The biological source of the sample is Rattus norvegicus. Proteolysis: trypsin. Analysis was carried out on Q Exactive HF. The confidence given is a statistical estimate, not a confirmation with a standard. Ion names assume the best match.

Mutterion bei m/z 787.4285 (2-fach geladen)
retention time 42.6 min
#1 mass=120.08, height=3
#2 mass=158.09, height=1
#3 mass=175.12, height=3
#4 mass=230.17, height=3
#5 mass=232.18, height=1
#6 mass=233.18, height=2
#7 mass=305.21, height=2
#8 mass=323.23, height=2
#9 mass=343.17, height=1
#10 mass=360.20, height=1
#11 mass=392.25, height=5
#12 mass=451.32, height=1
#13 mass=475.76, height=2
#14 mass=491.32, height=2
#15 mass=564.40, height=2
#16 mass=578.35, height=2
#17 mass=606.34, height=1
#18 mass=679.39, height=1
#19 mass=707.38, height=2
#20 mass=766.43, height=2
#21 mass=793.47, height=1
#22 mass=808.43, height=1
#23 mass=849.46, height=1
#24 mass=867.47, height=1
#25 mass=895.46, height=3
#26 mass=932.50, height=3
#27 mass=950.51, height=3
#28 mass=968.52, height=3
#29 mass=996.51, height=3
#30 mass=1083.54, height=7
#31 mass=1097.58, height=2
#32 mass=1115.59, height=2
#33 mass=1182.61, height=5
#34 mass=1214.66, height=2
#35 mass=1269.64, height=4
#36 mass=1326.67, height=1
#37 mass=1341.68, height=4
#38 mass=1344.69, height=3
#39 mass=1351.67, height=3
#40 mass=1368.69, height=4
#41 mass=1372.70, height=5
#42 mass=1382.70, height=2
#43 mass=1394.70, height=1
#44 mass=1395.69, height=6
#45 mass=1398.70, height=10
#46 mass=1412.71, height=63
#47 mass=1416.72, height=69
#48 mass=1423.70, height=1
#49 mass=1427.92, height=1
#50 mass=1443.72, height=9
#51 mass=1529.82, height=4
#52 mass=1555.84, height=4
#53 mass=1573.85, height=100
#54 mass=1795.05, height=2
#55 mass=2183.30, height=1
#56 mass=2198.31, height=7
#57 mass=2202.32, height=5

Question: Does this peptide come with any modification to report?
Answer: Yes. Modification(s): a TMTpro tag on the N-terminus.

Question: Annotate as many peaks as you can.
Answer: 120.08 = Imm-F, 158.09 = y1-NH3, 175.12 = y1, 305.21 = whole tag, 343.17 = y3-NH3, 360.20 = y3, 392.25 = b1, 491.32 = b2, 578.35 = b3, 606.34 = y5, 679.39 = b4, 707.38 = y6, 766.43 = b5, 808.43 = y7, 849.46 = b6-H2O, 867.47 = b6, 895.46 = y8, 950.51 = b7-H2O, 968.52 = b7, 996.51 = y9, 1083.54 = y10, 1097.58 = b8-H2O, 1115.59 = b8, 1182.61 = y11, 1214.66 = b9, 1573.85 = prec

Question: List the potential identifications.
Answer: (tmtpro)-SVSTSTTFVQGR
Probability: 99%

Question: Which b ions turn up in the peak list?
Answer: b1, b2, b3, b4, b5, b6, b7, b8 and b9.

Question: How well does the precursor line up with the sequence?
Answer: A theoretical m/z of 787.4289 puts the error at -0.5 ppm.